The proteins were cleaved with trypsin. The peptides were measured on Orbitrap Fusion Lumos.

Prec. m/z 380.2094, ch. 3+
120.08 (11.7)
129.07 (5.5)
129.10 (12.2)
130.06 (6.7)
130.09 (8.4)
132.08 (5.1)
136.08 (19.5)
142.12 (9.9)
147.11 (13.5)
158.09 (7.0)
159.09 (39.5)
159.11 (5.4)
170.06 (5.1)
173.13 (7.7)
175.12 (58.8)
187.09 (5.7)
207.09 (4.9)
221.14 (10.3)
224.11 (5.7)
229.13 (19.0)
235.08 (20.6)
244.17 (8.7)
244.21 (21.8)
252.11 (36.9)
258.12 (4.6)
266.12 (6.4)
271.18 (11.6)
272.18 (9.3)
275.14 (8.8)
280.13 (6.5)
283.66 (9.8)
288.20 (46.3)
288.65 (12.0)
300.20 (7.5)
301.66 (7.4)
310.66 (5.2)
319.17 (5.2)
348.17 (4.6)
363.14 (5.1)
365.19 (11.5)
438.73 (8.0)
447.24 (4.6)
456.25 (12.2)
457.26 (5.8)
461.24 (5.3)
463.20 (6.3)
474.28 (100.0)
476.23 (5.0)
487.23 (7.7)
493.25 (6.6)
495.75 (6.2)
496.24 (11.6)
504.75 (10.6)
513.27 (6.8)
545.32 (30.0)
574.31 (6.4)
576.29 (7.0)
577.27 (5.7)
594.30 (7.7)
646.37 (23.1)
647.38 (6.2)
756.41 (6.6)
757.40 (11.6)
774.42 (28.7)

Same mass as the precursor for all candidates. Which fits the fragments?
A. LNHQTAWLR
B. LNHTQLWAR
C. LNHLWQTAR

A, sequence LNHQTAWLR. The matched b and y ions number 11 for A, 8 for B and 6 for C.

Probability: 99%
Ions assigned: 474.28 (y3) | 175.12 (y1) | 288.20 (y2) | 159.09 (imm W) | 252.11 (int. NH) | 545.32 (y4) | 774.42 (y6) | 646.37 (y5) | 229.13 (y3-17(2+)) | 456.25 (y7(2+)) | 288.65 (b5-18(2+)) | 271.18 (y2-17) | 757.40 (y6-17) | 365.19 (b3) | 504.75 (y8-17(2+)) | 594.30 (b5) | 576.29 (b5-18) | 158.09 (y1-17) | 513.27 (y8(2+)) | 756.41 (y6-18) | 493.25 (b4) | 266.12 (int. HQ) | 457.26 (y3-17) | 224.11 (int. NH-28) | 577.27 (b5-17) | 476.23 (b4-17) | 258.12 (int. AW) | 348.17 (b3-17) | 447.24 (y7-18(2+))